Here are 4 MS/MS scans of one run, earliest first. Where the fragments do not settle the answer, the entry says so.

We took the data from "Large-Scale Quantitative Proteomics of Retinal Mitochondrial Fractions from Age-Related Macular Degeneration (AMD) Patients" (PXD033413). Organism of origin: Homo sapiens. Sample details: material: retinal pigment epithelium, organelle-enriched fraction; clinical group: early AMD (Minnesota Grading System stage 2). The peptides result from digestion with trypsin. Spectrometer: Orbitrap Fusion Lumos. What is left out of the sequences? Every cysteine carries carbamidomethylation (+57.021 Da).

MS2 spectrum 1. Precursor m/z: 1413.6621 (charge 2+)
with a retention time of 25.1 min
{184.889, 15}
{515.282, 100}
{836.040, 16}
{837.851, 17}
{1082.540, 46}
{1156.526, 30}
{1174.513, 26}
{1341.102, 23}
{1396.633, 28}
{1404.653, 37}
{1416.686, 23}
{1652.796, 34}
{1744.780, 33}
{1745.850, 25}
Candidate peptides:
  KAEGAATEEEGTPKESEPQAAAEPAEAK: tentative, 60%
  something else: tentative, 40%
Assignments: y_5 = 515.282; y_11 = 1082.540; b_23 2+ = 1156.526; b_12 = 1174.513; y_27-NH3 2+ = 1341.102; prec-H2O 2+ = 1404.653; y_16 = 1652.796; b_17 = 1744.780

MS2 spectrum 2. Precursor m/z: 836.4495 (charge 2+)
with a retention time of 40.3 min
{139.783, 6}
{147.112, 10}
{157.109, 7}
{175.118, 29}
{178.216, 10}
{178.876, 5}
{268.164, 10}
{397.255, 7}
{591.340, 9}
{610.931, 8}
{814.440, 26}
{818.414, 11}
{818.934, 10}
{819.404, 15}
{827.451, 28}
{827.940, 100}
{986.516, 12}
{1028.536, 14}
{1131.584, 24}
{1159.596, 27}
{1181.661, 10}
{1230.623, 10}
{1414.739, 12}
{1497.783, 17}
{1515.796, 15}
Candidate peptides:
  RTALVANTSNMPVAAR: fairly confident, 90%
PTMs: none
From protein: V-type proton ATPase catalytic subunit A (ATP6V1A, P38606)
Assignments: y_1-H2O = 157.109; y_1 = 175.118; int(PVA) = 268.164; prec-H2O 2+ = 827.451; prec-NH3 2+ = 827.940; b_10 = 1028.536; a_11 = 1131.584; b_11 = 1159.596; y_12 = 1230.623; y_14 = 1414.739; b_15 = 1497.783; y_15 = 1515.796

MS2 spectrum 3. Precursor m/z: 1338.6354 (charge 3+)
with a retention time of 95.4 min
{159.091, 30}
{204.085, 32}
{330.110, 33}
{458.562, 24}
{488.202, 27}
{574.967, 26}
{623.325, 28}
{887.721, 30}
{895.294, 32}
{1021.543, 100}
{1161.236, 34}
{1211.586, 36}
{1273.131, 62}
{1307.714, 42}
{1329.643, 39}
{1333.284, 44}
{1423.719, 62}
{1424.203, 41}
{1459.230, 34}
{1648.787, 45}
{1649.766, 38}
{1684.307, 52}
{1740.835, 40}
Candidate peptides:
  EMSWIADTYASTIGHYDINAHACVTGKPISQGGIHGR: tentative, 60%
  something else: tentative, 40%
Assignments: immonium W = 159.091; b_3-H2O = 330.110; y_10 = 1021.543; y_24 2+ = 1273.131; y_13 = 1307.714; y_27 2+ = 1423.719; y_28 2+ = 1459.230; y_31 2+ = 1648.787; y_32 2+ = 1684.307; y_33 2+ = 1740.835

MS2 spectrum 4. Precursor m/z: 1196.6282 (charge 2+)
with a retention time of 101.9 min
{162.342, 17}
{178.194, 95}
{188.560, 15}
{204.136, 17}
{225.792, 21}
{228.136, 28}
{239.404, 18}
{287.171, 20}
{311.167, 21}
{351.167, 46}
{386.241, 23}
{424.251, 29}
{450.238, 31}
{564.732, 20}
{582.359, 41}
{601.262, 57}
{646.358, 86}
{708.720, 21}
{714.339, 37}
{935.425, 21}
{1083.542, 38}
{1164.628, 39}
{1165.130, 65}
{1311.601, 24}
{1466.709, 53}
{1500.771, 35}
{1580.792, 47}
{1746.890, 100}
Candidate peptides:
  NITLSLVANPSHLEAADPVVM(+15.99)GK: fairly confident, 90%
PTMs: oxidation on M21
From protein: 2-oxoglutarate dehydrogenase complex component E1 (OGDH, Q02218)
Assignments: y_2 = 204.136; b_2 = 228.136; y_3-CH4SO = 287.171; b_3-H2O = 311.167; y_3 = 351.167; y_4-CH4SO = 386.241; b_4-H2O = 424.251; y_4 = 450.238; y_6-CH4SO = 582.359; y_6 = 646.358; prec-CH4SO 2+ = 1164.628; prec-CH4SO 2+ 13C = 1165.130; y_14 = 1466.709; y_15 = 1580.792; b_17 = 1746.890